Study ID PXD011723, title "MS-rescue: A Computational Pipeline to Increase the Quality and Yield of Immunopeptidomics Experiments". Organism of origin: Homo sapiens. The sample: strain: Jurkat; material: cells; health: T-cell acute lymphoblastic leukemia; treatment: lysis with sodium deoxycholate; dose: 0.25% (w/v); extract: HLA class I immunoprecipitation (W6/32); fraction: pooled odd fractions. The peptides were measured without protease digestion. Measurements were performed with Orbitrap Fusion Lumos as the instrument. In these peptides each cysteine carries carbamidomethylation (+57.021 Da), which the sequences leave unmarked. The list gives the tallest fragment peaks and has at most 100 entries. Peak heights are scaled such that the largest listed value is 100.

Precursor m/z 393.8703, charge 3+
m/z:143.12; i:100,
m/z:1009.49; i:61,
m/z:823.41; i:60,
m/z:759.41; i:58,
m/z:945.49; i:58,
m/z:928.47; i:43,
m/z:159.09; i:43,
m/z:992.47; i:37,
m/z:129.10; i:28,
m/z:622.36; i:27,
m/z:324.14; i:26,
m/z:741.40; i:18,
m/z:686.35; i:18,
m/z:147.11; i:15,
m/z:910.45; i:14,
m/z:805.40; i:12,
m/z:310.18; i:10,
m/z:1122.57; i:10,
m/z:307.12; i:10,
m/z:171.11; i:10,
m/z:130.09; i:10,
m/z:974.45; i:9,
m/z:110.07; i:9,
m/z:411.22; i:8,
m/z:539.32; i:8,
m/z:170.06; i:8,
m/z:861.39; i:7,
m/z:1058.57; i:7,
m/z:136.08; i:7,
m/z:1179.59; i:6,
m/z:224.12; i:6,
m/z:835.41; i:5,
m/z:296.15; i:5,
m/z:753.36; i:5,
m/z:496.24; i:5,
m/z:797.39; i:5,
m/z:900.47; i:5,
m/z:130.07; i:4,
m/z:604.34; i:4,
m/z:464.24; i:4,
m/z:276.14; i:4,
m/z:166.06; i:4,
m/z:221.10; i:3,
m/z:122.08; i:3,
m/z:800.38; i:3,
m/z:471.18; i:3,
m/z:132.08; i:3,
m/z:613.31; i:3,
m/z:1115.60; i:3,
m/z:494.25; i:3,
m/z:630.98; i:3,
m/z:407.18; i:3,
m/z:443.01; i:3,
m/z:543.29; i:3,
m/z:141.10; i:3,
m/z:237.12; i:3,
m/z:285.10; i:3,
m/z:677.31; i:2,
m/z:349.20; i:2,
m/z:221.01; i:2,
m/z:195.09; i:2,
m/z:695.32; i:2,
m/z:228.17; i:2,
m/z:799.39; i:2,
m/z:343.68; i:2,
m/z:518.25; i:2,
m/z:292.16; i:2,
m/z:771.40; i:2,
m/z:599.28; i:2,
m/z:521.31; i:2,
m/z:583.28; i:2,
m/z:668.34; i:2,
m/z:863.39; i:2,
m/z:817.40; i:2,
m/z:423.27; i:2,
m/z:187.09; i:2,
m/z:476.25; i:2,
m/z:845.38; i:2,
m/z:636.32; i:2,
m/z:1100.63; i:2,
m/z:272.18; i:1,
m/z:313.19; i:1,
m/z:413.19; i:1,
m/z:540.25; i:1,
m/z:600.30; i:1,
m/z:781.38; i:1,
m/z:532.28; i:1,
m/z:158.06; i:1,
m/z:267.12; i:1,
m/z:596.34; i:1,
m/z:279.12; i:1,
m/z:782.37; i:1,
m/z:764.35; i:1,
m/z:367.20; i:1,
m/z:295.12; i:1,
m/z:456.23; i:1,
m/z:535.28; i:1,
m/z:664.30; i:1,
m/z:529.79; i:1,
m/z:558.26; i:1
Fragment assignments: y1 +K (147.11); y2 +Y (310.18); y3 +T (411.22); y4 +K (539.32); y5 +M[+15.9949] (686.35); y5(2+) (343.68); y6 +H (823.41); y7 +W (1009.49); y8 +L (1122.57); b2 +GL (171.11); b4 +WH (494.25); y1-H2O (129.10); y1-NH3 (130.09); y2-H2O (292.16); y4-H2O (521.31); y5-CH4SO (622.36); y5-H2O (668.34); y6-CH4SO (759.41); y6-H2O (805.40); y7-CH4SO (945.49); y7-NH3 (992.47); y7-H2O(2+) (496.24); y8-CH4SO (1058.57); a2 (143.12); parent (1179.59); int(M[+15.9949]K) (276.14); int(HM[+15.9949]) (285.10); int(WH-CO) (296.15); int(WH) (324.14); int(HM[+15.9949]K) (413.19); int(WHM[+15.9949]) (471.18); int(M[+15.9949]KTY) (540.25); int(WHM[+15.9949]K) (599.28); immonium H (110.07); immonium Y (136.08); immonium W (159.09)
Peptide: GLWHM[+15.9949]KTYK (99%)
Chemical formula: C55H82N14O13S; Calculated mass: 1178.5907 Da; Matched intensity: 73%; Order taken from the database: none